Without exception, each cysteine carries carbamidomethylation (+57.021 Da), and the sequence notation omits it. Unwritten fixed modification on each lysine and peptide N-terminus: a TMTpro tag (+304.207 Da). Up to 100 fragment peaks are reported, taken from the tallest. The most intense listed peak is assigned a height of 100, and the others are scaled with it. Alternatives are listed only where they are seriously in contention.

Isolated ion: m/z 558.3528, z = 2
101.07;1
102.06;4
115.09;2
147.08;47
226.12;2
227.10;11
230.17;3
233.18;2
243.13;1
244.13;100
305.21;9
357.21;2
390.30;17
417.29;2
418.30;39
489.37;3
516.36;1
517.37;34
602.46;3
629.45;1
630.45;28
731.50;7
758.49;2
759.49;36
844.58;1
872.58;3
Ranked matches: {"IVLELPQ": "99%"}
Explained intensity: 96%; Cleavages seen: 6 of 6; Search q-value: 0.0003; Neutral mass: 1114.691 Da; Order taken from the database: none
Assigned peaks:
y2+ 244.13
y1+ 147.08
b1+ 418.30
b4+ 759.49
b2+ 517.37
b3+ 630.45
a1+ 390.30
y2-NH3+ 227.10
cleaved tag 305.21
a4+ 731.50
imm(E) 102.06
b5+ 872.58
a2+ 489.37
a3+ 602.46
y3+ 357.21
y2-H2O+ 226.12
a5+ 844.58
internal LE 243.13
imm(Q) 101.07

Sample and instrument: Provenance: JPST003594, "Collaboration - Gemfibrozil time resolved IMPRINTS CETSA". Sample origin: Homo sapiens. The proteins were cleaved with trypsin. Acquisition: HCD on Q Exactive.